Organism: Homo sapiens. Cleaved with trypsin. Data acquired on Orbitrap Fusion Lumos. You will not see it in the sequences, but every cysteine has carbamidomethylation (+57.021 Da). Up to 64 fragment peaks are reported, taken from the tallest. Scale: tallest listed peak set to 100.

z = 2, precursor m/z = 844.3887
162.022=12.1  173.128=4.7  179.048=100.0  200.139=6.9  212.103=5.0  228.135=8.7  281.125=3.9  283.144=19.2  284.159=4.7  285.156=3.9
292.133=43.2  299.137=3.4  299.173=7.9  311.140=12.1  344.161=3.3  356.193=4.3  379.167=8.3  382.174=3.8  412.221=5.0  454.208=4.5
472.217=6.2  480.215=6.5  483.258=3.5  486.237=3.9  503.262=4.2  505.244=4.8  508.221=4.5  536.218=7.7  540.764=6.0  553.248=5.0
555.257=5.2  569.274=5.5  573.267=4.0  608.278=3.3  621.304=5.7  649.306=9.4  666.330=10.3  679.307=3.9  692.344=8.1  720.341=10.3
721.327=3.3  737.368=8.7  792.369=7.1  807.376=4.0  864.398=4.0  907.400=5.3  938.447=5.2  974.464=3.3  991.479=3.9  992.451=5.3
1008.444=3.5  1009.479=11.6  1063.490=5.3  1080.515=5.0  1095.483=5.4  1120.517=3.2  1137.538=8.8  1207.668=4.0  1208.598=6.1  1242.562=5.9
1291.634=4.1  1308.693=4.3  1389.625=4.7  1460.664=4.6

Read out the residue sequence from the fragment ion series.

Given a precursor m/z of 844.3887 and a charge of 2+, the neutral mass equals 1686.763 Da.

From the C-terminus, the y series, with water plus one proton (19.018) as its origin:
y1 179.048: +160.030 = C(+57.02)
y2 292.133: +113.085 = L/I
y3 379.167: +87.034 = S
y4 480.215: +101.048 = T
y 608.278: +128.063 = a gap that could be Q, or A + G
y 679.307: +71.029 = A
y 807.376: +128.069 = a gap that could be Q, or A + G
y 864.398: +57.022 = G
Going from the last y ion to the whole peptide (MH+): 823.37 = an unread stretch

b series from the N-terminal end, starting value H+ (1.007):
b2 311.140: +310.133 = a gap that could be F + Y
b3 382.174: +71.034 = A
b5 553.248: +171.074 = a gap that could be G + N
b6 666.330: +113.082 = L/I
b7 737.368: +71.038 = A
b 938.447: +201.079 = a gap that could be N + S
b 1009.479: +71.032 = A
b 1080.515: +71.036 = A
b 1137.538: +57.023 = G

The complement of y 864.398 lies 87.01 from b 737.368: S
The complement of y 807.376 lies 57.05 from b 938.447: G
The complement of y 480.215 lies 71.02 from b 1137.538: A

These steps get as far as <gap 310.133>A<gap 171.074>LASGGAAGATSLC, leaving the gaps open. L stands for leucine or isoleucine, which have the same mass.

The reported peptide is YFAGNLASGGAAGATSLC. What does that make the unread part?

310.133 Da is YF, whose residues add up to 310.132.
171.074 Da is GN, whose residues add up to 171.064.
Total: 1686.767 Da calculated, 1686.763 Da from the precursor.

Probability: 99%
Explained peaks: {"179.048": "y1+", "200.139": "internal NL-CO", "228.135": "internal NL", "283.144": "a2+", "285.156": "internal GNL", "292.133": "y2+", "299.173": "internal NLA", "311.140": "b2+", "356.193": "internal AGNL", "379.167": "y3+", "382.174": "b3+", "480.215": "y4+", "536.218": "b5-NH3+", "553.248": "b5+", "608.278": "y6+", "649.306": "b6-NH3+", "666.330": "b6+", "679.307": "y7+", "720.341": "b7-NH3+", "737.368": "b7+", "807.376": "y9+", "864.398": "y10+", "938.447": "b10+", "991.479": "b11-H2O+", "992.451": "b11-NH3+", "1009.479": "b11+", "1063.490": "b12-NH3+", "1080.515": "b12+", "1120.517": "b13-NH3+", "1137.538": "b13+", "1208.598": "b14+", "1291.634": "b15-H2O+"}